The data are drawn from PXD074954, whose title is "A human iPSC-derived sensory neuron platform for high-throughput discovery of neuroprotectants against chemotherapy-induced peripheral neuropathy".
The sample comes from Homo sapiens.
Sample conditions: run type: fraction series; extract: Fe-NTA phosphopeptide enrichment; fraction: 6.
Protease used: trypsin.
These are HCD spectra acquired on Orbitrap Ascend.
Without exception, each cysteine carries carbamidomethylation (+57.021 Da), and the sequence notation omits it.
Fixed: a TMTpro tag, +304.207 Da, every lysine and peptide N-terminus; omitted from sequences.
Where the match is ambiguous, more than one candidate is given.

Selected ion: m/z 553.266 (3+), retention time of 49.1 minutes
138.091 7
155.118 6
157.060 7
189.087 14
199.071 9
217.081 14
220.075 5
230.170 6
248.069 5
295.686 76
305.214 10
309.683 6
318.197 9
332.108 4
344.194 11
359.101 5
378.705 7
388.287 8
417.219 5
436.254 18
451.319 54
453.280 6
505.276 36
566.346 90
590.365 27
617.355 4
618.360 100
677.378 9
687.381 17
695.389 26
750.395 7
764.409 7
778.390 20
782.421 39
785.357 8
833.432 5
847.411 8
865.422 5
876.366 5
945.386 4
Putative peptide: MS[Phospho]ICSEDK (very high)
Modified residues: phosphorylation on S2
Theoretical neutral mass: 1656.7749 Da
Bonds covered: 5 of 7
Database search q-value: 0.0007
Taxon: Homo sapiens
Observed mass: 1656.776 Da
Peak labels: b3-H3PO4 = 618.360, y2 = 566.346, y1 = 451.319, y4 = 782.421, b2-H3PO4 = 505.276, y3 = 695.389, b4-H3PO4 = 778.390, b1 = 436.254, internal-SE = 217.081, internal-SE-CO = 189.087, whole tag = 305.214, y3-H2O = 677.378, internal-SE-H2O = 199.071, y4-H2O = 764.409, b5-H3PO4 = 865.422, internal-CS = 248.069, internal-CS-CO = 220.075, b4 = 876.366, internal-SED = 332.108, b5-H2O = 945.386